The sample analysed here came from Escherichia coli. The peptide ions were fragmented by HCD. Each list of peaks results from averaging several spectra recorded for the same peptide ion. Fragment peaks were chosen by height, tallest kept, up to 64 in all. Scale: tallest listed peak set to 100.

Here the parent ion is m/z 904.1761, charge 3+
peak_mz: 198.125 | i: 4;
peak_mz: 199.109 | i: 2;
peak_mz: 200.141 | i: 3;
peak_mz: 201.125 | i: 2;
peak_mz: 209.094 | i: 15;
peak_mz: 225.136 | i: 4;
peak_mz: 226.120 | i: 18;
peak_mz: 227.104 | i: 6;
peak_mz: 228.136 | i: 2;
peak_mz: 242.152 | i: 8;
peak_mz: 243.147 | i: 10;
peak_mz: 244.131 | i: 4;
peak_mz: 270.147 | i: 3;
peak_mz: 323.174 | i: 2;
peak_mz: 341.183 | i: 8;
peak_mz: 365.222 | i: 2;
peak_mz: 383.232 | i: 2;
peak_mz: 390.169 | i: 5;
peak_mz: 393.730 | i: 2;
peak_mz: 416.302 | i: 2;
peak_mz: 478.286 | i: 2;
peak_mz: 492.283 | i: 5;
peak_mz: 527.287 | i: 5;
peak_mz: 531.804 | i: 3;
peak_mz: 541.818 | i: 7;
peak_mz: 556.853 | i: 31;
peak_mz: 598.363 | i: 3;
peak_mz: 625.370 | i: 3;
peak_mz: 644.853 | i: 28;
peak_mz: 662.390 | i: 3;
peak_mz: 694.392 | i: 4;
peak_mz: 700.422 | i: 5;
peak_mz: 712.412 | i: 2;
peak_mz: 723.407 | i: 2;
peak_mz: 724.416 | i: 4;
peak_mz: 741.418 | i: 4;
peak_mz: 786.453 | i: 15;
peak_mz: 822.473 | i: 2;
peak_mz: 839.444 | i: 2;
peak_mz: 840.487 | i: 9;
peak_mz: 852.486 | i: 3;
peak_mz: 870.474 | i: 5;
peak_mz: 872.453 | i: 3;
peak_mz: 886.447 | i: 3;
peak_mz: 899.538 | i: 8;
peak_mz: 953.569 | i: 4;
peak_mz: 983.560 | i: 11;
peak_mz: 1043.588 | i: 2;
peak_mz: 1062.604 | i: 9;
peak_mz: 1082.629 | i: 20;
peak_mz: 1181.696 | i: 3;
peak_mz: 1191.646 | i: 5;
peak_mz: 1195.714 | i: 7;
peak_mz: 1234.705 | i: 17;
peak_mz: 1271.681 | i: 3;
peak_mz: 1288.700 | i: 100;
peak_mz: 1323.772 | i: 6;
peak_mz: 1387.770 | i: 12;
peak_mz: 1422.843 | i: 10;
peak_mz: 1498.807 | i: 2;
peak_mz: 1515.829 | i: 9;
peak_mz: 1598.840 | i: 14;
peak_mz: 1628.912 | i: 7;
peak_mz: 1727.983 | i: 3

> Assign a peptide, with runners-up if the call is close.
NKPATLSTGLVIQVPEYLSPGEKIR
Assignment confidence: 0.99

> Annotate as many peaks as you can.
- internal PE-CO, 199.109
- y3-NH3++, 200.141
- internal LS, 201.125
- internal PE-H2O, 209.094
- b2-H2O+, 225.136
- b2-NH3+, 226.120
- internal PE, 227.104
- internal QV, 228.136
- internal IQ, 242.152
- b2+, 243.147
- internal PAT, 270.147
- b3-NH3+, 323.174
- internal PATL, 383.232
- internal PEY, 390.169
- y7++, 393.730
- y3+, 416.302
- b10++, 492.283
- y9++, 531.804
- b11++, 541.818
- b12++, 598.363
- b6+, 625.370
- y11++, 644.853
- b13++, 662.390
- y12++, 694.392
- y7+, 786.453
- b9+, 870.474
- y8+, 899.538
- b10+, 983.560
- y19++, 1043.588
- y9+, 1062.604
- b11+, 1082.629
- y10+, 1191.646
- b12+, 1195.714
- y23++, 1234.705
- y11-NH3+, 1271.681
- y11+, 1288.700
- b13+, 1323.772
- y12+, 1387.770
- b14+, 1422.843
- y13-NH3+, 1498.807
- y13+, 1515.829
- y14+, 1628.912
- y15+, 1727.983

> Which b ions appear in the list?
b2, b6, b9, b10, b11, b12, b13 and b14.

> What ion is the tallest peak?
The peak at m/z 1288.700 comes from y11+, that is, the last 11 residues (PEYLSPGEKIR), charge 1+.

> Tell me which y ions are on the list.
y3, y7, y8, y9, y10, y11, y12, y13, y14, y15, y19 and y23.

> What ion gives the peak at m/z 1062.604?
That peak, m/z 1062.604, is y9+: the last 9 residues (YLSPGEKIR), charge 1+.